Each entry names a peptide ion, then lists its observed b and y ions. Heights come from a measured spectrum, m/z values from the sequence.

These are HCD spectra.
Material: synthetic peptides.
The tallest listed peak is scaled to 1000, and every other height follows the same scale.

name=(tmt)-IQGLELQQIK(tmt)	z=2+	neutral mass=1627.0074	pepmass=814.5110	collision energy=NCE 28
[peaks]
343.2543 / 820 <b1>, 376.2757 / 1000 <y1>, 471.3128 / 430 <b2>, 489.3598 / 450 <y2>, 528.3343 / 160 <b3>, 617.4184 / 340 <y3>
641.4184 / 310 <b4>, 745.4769 / 300 <y4>, 770.4610 / 530 <b5>, 858.5610 / 360 <y5>, 883.5450 / 240 <b6>, 987.6036 / 260 <y6>
1011.6036 / 290 <b7>, 1100.6876 / 110 <y7>, 1139.6622 / 290 <b8>, 1157.7091 / 400 <y8>, 1252.7462 / 540 <b9>, 1285.7677 / 480 <y9>
$$$$

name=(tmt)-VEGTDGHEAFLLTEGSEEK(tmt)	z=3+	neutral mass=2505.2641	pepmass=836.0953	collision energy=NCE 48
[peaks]
329.2386 / 170 <b1>, 376.2757 / 160 <y1>, 454.2321 / 20 <y6^2+>, 458.2812 / 160 <b2>, 463.2325 / 480 <b7^2+>, 504.7560 / 30 <y7^2+>
505.3183 / 110 <y2>, 515.3027 / 70 <b3>, 527.7538 / 450 <b8^2+>, 563.2723 / 160 <b9^2+>, 616.3503 / 90 <b4>, 634.3609 / 40 <y3>
721.3929 / 40 <y4>, 731.3773 / 490 <b5>, 778.4144 / 80 <y5>, 788.3987 / 1000 <b6>, 907.4570 / 30 <y6>, 925.4577 / 40 <b7>
1008.5047 / 30 <y7>, 1054.5002 / 10 <b8>
$$$$

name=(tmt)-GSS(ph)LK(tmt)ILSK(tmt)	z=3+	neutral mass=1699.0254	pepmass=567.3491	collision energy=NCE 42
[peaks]
287.1917 / 300 <b1>, 374.2237 / 330 <b2>, 376.2757 / 670 <y1>, 463.3078 / 1000 <y2>, 506.2856 / 230 <b5^2+>, 523.8705 / 470 <y5^2+>
562.8277 / 80 <b6^2+>, 576.3918 / 990 <y3>, 580.4125 / 520 <y6^2+>, 619.3697 / 70 <b7^2+>, 689.4759 / 630 <y4>, 1046.7338 / 30 <y5>
$$$$

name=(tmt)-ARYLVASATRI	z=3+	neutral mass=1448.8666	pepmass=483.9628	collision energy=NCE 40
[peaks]
132.1019 / 83 <y1>, 229.1579 / 681 <b2^2+>, 301.2073 / 125 <b1>, 310.6895 / 181 <b3^2+>, 367.2315 / 236 <b4^2+>, 389.2507 / 97 <y3>
416.7657 / 181 <b5^2+>, 452.2843 / 306 <b6^2+>, 457.3084 / 69 <b2>, 460.2878 / 153 <y4>, 495.8003 / 847 <b7^2+>, 531.3189 / 556 <b8^2+>
547.3198 / 542 <y5>, 575.3406 / 347 <y10^2+>, 581.8427 / 417 <b9^2+>, 618.3569 / 1000 <y6>, 620.3718 / 83 <b3>, 717.4254 / 764 <y7>
733.4558 / 69 <b4>, 830.5094 / 139 <y8>, 832.5242 / 56 <b5>, 990.5934 / 83 <b7>, 993.5728 / 97 <y9>, 1061.6305 / 42 <b8>
$$$$

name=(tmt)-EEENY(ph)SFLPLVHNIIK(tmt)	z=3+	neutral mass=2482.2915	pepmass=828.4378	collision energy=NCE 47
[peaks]
359.2128 / 220 <b1>, 376.2757 / 1000 <y1>, 427.2765 / 40 <y5^2+>, 488.2554 / 220 <b2>, 489.3598 / 610 <y2>, 602.4438 / 160 <y3>
617.2980 / 260 <b3>, 716.4868 / 190 <y4>, 731.3409 / 370 <b4>, 853.5457 / 60 <y5>, 974.3705 / 130 <b5>, 1061.4026 / 160 <b6>
1208.4711 / 100 <b7>, 1321.5551 / 60 <b8>
$$$$

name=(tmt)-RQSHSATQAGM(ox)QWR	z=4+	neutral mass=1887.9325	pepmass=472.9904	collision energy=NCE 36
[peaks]
175.1190 / 797 <y1>, 246.8118 / 135 <b4^3+>, 275.8225 / 270 <b5^3+>, 299.5015 / 149 <b6^3+>, 301.1846 / 54 <b3^2+>, 318.6497 / 81 <y4^2+>
333.1841 / 149 <b7^3+>, 361.1983 / 473 <y2>, 369.7141 / 541 <b4^2+>, 375.8703 / 68 <b8^3+>, 399.5493 / 135 <b9^3+>, 413.2301 / 689 <b5^2+>
446.7083 / 68 <y7^2+>, 448.7486 / 905 <b6^2+>, 489.2568 / 689 <y3>, 499.2725 / 959 <b7^2+>, 563.3018 / 1000 <b8^2+>, 598.8203 / 216 <b9^2+>
627.3311 / 338 <b10^2+>, 636.2922 / 176 <y4>, 693.3137 / 527 <y5>, 764.3508 / 216 <y6>
$$$$

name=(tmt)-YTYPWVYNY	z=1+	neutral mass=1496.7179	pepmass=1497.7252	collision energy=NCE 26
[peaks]
393.2336 / 90 <b1>, 494.2812 / 190 <b2>, 657.3445 / 810 <b3>, 754.3973 / 70 <b4>, 841.3879 / 340 <y6>, 940.4766 / 450 <b5>
1004.4512 / 110 <y7>, 1039.5450 / 1000 <b6>, 1105.4989 / 30 <y8>, 1202.6084 / 470 <b7>, 1316.6512 / 300 <b8>
$$$$

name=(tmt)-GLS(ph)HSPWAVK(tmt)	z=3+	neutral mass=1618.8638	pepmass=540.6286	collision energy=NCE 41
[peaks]
287.1917 / 260 <b1>, 352.6701 / 30 <b4^2+>, 366.7339 / 10 <y4^2+>, 376.2757 / 1000 <y1>, 400.2757 / 280 <b2>, 475.3441 / 660 <y2>
546.3813 / 940 <y3>, 732.4606 / 250 <y4>, 829.5134 / 100 <y5>
$$$$

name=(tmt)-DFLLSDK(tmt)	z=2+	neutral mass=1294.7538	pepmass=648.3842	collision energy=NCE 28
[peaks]
345.1971 / 380 <b1>, 376.2757 / 1000 <y1>, 491.3027 / 80 <y2>, 492.2656 / 210 <b2>, 578.3347 / 340 <y3>, 605.3496 / 340 <b3>
691.4188 / 290 <y4>, 718.4337 / 210 <b4>, 804.5028 / 110 <y5>, 920.4927 / 340 <b6>, 951.5712 / 150 <y6>
$$$$

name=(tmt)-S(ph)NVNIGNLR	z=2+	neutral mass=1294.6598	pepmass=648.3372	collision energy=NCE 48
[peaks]
175.1190 / 1000 <y1>, 288.2030 / 180 <y2>, 402.2459 / 50 <y3>, 459.2674 / 160 <y4>, 511.2115 / 30 <b2>, 572.3515 / 90 <y5>
610.2799 / 50 <b3>, 686.3944 / 70 <y6>, 724.3228 / 70 <b4>, 785.4628 / 40 <y7>, 899.5057 / 30 <y8>
$$$$

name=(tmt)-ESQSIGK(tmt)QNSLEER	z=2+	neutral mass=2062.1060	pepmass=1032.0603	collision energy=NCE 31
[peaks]
175.1190 / 1000 <y1>, 304.1616 / 910 <y2>, 359.2128 / 510 <b1>, 433.2041 / 90 <y3>, 446.2448 / 120 <b2>, 574.3034 / 330 <b3>
633.3203 / 170 <y5>, 645.3542 / 70 <y9^2+>, 661.3354 / 350 <b4>, 701.8962 / 140 <y10^2+>, 715.9038 / 70 <b9^2+>, 747.3632 / 130 <y6>
774.4195 / 320 <b5>, 831.4410 / 140 <b6>, 852.9575 / 860 <y13^2+>, 875.4218 / 140 <y7>, 880.4832 / 90 <b12^2+>, 945.0045 / 390 <b13^2+>
1188.6989 / 220 <b7>, 1232.6797 / 90 <y8>, 1289.7010 / 550 <y9>, 1316.7574 / 90 <b8>, 1402.7852 / 190 <y10>, 1430.8004 / 160 <b9>
1489.8171 / 200 <y11>, 1704.9078 / 130 <y13>, 1759.9591 / 130 <b12>, 1889.0016 / 240 <b13>
$$$$

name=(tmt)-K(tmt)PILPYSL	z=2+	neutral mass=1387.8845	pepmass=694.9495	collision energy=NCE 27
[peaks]
219.1339 / 80 <y2>, 382.1973 / 30 <y3>, 455.8281 / 1000 <b4^2+>, 479.2500 / 610 <y4>, 504.3545 / 140 <b5^2+>, 585.8862 / 840 <b6^2+>
587.4281 / 320 <b1>, 592.3341 / 90 <y5>, 629.4022 / 740 <b7^2+>, 797.5649 / 80 <b3>, 802.4709 / 90 <y7>, 910.6490 / 380 <b4>
1170.7651 / 20 <b6>
$$$$

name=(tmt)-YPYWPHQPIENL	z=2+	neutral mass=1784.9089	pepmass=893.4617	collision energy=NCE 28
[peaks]
393.2336 / 530 <b1>, 537.2739 / 180 <b6^2+>, 585.3243 / 980 <y5>, 601.3032 / 970 <b7^2+>, 649.8296 / 130 <b8^2+>, 653.3496 / 190 <b3>
706.3716 / 450 <b9^2+>, 713.3828 / 180 <y6>, 770.8929 / 510 <b10^2+>, 827.9144 / 580 <b11^2+>, 839.4290 / 710 <b4>, 947.4945 / 340 <y8>
1073.5406 / 310 <b6>, 1201.5992 / 1000 <b7>, 1393.6899 / 180 <y11>
$$$$